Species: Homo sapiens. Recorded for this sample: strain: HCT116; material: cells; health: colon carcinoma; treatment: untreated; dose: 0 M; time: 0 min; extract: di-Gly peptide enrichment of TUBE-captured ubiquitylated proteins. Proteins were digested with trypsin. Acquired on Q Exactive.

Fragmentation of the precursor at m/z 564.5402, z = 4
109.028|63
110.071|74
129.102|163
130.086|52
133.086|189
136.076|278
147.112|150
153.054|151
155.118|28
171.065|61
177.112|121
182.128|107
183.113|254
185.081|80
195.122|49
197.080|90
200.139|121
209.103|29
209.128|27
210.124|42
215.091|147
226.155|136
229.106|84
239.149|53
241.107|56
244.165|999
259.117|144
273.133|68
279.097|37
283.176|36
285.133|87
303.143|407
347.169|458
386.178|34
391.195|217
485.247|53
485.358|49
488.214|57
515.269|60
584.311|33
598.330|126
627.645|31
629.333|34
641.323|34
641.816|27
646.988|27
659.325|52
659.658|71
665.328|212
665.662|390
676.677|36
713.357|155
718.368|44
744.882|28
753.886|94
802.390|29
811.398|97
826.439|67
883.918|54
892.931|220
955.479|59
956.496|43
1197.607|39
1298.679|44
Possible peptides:
  QVYDAHTK[GG]EIDLVNRDPK, high, 90%
Theoretical neutral mass: 2254.1342 Da
Error: -1.1 ppm
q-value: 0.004
Source protein: Caveolin-1 (CAV1, Q03135)
Protein's organism: Homo sapiens
Peaks accounted for: imm H at 110.071, y1-H2O at 129.102, y1-NH3 at 130.086, imm Y at 136.076, y1 at 147.112, a2 at 200.139, b2-H2O at 210.124, y2-H2O at 226.155, y2 at 244.165, NRD internal at 386.178, b3 at 391.195, VNRD internal at 485.247, b4-H2O at 488.214, y5 at 629.333, b10-H2O++ at 641.323, b10-NH3++ at 641.816, y16+++ at 676.677